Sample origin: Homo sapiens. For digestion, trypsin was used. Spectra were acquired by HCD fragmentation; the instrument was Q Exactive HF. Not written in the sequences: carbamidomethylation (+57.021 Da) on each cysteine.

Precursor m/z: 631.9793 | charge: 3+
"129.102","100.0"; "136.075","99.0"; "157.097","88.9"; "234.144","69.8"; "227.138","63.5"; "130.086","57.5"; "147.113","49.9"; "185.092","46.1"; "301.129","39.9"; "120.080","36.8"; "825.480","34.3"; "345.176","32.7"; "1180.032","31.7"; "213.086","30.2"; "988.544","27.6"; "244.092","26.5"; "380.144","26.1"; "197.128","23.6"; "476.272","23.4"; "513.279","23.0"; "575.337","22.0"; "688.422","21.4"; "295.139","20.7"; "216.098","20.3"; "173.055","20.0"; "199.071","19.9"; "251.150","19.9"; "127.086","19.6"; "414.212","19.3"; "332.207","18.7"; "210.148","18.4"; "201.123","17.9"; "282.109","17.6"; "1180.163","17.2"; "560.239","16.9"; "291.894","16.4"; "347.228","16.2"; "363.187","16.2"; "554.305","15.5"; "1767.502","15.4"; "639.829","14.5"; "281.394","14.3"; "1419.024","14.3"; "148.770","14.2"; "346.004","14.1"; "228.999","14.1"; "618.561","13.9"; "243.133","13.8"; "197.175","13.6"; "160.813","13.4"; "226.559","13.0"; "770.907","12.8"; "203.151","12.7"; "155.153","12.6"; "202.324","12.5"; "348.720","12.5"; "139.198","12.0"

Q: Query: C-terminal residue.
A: That is lysine (K).

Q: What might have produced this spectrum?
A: SPDGASEYVYHLVIESK
Assignment confidence: firm
Not ruled out: none in contention

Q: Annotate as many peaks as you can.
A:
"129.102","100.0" y1-H2O; "136.075","99.0" imm(Y); "157.097","88.9" a2; "234.144","69.8" y2; "227.138","63.5" none; "130.086","57.5" y1-NH3; "147.113","49.9" y1; "185.092","46.1" b2; "301.129","39.9" none; "120.080","36.8" none; "825.480","34.3" y7; "345.176","32.7" y3-H2O; "1180.032","31.7" none; "213.086","30.2" none; "988.544","27.6" y8; "244.092","26.5" int DGA; "380.144","26.1" int SEY; "197.128","23.6" none; "476.272","23.4" y4; "513.279","23.0" int VYHL; "575.337","22.0" y5; "688.422","21.4" y6; "295.139","20.7" none; "216.098","20.3" int GAS; "173.055","20.0" none; "199.071","19.9" none; "251.150","19.9" none; "127.086","19.6" none; "414.212","19.3" int YHL; "332.207","18.7" none; "210.148","18.4" none; "201.123","17.9" none; "282.109","17.6" b3-H2O; "1180.163","17.2" none; "560.239","16.9" none; "291.894","16.4" none; "347.228","16.2" none; "363.187","16.2" y3; "554.305","15.5" none; "1767.502","15.4" none; "639.829","14.5" none; "281.394","14.3" none; "1419.024","14.3" none; "148.770","14.2" none; "346.004","14.1" none; "228.999","14.1" none; "618.561","13.9" none; "243.133","13.8" none; "197.175","13.6" none; "160.813","13.4" none; "226.559","13.0" none; "770.907","12.8" none; "203.151","12.7" none; "155.153","12.6" none; "202.324","12.5" none; "348.720","12.5" none; "139.198","12.0" none

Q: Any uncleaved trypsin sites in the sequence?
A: Missed sites: 0.

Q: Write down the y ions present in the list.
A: y1, y2, y3, y4, y5, y6, y7 and y8.

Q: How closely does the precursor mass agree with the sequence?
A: Using the theoretical m/z of 631.9791, one obtains an error of +0.2 ppm.